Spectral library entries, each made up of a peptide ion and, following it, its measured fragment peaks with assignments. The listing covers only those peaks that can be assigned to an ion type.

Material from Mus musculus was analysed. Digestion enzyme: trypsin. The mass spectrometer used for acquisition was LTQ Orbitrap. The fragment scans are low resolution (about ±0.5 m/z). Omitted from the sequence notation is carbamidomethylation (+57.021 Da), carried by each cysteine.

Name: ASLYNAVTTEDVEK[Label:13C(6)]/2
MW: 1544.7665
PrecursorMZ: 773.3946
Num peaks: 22
435.08 3 b4
496.20 19 y4
549.09 5 b5
602.30 9 b6-H2O
603.29 18 b6-NH3
620.09 8 b6
625.10 22 y5
701.16 17 b7-H2O
719.12 23 b7
720.14 3 b7 13C
726.17 18 y6
820.29 5 b8
827.32 100 y7
903.29 5 b9-H2O
908.27 4 y8-H2O
921.40 4 b9
926.25 69 y8
997.40 29 y9
1050.20 9 b10
1111.51 36 y10
1264.35 12 b12
1274.35 15 y11
Reliability: confident, 99%